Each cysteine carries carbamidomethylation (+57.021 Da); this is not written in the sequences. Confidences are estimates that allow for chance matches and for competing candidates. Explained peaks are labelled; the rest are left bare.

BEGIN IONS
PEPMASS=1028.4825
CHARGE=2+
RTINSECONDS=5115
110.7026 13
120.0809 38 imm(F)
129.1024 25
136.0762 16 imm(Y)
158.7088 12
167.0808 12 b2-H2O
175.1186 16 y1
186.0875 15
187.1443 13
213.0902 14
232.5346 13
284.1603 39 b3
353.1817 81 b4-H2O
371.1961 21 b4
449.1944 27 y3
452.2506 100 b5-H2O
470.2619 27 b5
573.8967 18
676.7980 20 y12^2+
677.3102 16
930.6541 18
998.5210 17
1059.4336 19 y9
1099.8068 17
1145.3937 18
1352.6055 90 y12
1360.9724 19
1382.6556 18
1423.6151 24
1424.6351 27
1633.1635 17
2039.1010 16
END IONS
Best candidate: (ac)-AAVSVYAPPVGGFSFDNCR (probable)
Precursor mass error: -0.8 ppm; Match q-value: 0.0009; Precursor neutral mass: 2054.950 Da; Order not fixed by the main ion series: A1-V3, Y6-A7, P8-V10, G11-D16, N17-C18

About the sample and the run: Origin (species): Homo sapiens. The sample: strain: VCaP; material: prostate cancer cell line. Proteins were subjected to digestion with trypsin. Fragmentation: HCD; instrument: Q Exactive Plus.